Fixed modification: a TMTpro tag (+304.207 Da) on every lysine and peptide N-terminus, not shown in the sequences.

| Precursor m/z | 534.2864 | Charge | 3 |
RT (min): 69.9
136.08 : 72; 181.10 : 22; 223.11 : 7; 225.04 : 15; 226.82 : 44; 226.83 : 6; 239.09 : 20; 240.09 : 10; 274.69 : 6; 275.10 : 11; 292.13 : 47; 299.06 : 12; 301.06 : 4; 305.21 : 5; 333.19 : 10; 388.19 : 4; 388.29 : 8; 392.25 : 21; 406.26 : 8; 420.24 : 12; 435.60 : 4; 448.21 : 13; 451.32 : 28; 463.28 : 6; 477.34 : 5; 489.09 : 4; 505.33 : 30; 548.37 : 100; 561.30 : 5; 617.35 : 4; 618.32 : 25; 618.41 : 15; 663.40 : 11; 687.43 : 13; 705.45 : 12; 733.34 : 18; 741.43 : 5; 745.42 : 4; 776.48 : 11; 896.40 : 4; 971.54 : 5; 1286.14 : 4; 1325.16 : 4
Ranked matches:
#1 SLLSYDGLDASR: very high, 99%
Modified residues: only the fixed ones
Elemental formula: C63[13C]7H114N16[15N]2O24
Intensity explained: 37%
Bonds covered: 9 of 11
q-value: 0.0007
Order not fixed by the main ion series: A10-R12
Assigned peaks: Imm-Y = 136.08; intact tag = 305.21; y3 = 333.19; b1 = 392.25; y4 = 448.21; a2 = 477.34; b2 = 505.33; y5 = 561.30; y6 = 618.32; b3 = 618.41; b4-H2O = 687.43; b4 = 705.45; y7 = 733.34; y8 = 896.40

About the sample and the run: Proteolysis: trypsin. Tandem mass spectra were obtained on Orbitrap Fusion Lumos.